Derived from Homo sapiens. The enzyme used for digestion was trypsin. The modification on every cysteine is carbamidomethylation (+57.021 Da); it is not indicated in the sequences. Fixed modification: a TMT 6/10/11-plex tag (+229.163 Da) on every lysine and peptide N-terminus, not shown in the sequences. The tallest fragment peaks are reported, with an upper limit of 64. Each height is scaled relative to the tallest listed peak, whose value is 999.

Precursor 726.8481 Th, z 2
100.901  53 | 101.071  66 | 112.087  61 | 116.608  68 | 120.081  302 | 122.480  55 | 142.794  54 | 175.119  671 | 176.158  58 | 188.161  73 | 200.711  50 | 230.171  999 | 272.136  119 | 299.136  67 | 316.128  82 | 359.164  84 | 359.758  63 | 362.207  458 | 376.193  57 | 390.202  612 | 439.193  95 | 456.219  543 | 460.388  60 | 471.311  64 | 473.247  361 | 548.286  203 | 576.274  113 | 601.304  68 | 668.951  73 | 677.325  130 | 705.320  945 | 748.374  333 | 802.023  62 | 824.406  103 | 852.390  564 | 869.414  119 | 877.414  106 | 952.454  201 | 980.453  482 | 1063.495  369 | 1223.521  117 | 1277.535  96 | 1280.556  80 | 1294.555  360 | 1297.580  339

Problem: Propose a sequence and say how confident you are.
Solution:
  CWEFQPSNR - almost certain

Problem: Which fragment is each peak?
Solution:
230.171	whole tag
705.320	b3
175.119	y1
390.202	b1
852.390	b4
456.219	y4-17
980.453	b5
362.207	a1
1063.495	y8
473.247	y4
748.374	y6
120.081	immonium F
548.286	a2
952.454	a5
677.325	a3
272.136	y2-17
576.274	b2
877.414	y7
359.164	y3-17
316.128	internal-WE
601.304	y5
299.136	internal-PSN
101.071	immonium Q
112.087	immonium R-17
376.193	y3

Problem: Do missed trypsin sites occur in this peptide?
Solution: No.

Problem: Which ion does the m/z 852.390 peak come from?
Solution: m/z 852.390 is labelled b4, which refers to the first 4 residues (CWEF), charge 1+.

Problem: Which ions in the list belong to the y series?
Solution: y1, y3, y4, y5, y6, y7 and y8.